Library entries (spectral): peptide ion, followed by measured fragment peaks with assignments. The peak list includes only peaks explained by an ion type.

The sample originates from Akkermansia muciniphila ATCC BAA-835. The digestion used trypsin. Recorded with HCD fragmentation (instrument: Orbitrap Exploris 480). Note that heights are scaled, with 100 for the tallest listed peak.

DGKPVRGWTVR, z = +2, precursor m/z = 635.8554
112.087: I = 3 (Imm-R-NH3)
158.092: I = 2 (y(1)-NH3)
175.119: I = 33 (y(1))
186.124: I = 3 (int(GK))
257.162: I = 2 (y(2)-NH3)
274.186: I = 2 (y(2))
283.140: I = 3 (b(3)-H2O)
477.270: I = 5 (y(8)-NH3 2+)
485.781: I = 5 (y(8) 2+)
548.801: I = 1 (b(10) 2+)
569.825: I = 5 (y(10)-NH3 2+)
578.341: I = 100 (y(10) 2+)
618.336: I = 7 (y(5))
626.850: I = 11 (precursor-H2O 2+)
627.344: I = 30 (precursor-NH3 2+)
653.377: I = 2 (b(6))
757.406: I = 1 (y(6)-NH3)
953.532: I = 20 (y(8)-NH3)
969.525: I = 2 (a(9))
970.552: I = 2 (y(8))
997.531: I = 3 (b(9))
1068.596: I = 11 (a(10))
1096.593: I = 17 (b(10))
Conf.: 99%

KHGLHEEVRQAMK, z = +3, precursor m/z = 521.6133
101.071: I = 15 (Imm-Q)
102.055: I = 16 (Imm-E)
110.071: I = 39 (Imm-H)
112.087: I = 25 (Imm-R-NH3)
129.102: I = 100 (y(1)-H2O)
130.086: I = 20 (y(1)-NH3)
147.113: I = 34 (y(1))
278.155: I = 12 (y(2))
465.741: I = 54 (b(8) 2+)
478.914: I = 53 (y(12) 3+)
515.933: I = 14 (precursor-NH3 3+)
564.284: I = 20 (y(9) 2+)
643.340: I = 12 (b(11) 2+)
649.340: I = 54 (y(11) 2+)
708.860: I = 18 (b(12) 2+)
717.866: I = 61 (y(12) 2+)
913.447: I = 83 (b(8)-NH3)
Conf.: 99%

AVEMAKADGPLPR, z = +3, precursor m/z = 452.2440
102.055: I = 25 (Imm-E)
143.118: I = 100 (a(2))
171.113: I = 33 (b(2))
175.118: I = 31 (y(1))
272.172: I = 15 (y(2))
315.166: I = 8 (int(KAD))
427.250: I = 18 (y(8) 2+)
482.309: I = 10 (y(4))
519.285: I = 41 (y(10)-H2O 2+)
528.287: I = 30 (y(10) 2+)
539.330: I = 49 (y(5))
583.803: I = 36 (y(11)-H2O 2+)
592.807: I = 35 (y(11) 2+)
642.344: I = 12 (y(12) 2+)
654.356: I = 27 (y(6))
725.393: I = 56 (y(7))
853.490: I = 13 (y(8))
924.528: I = 15 (y(9))
Conf.: 99%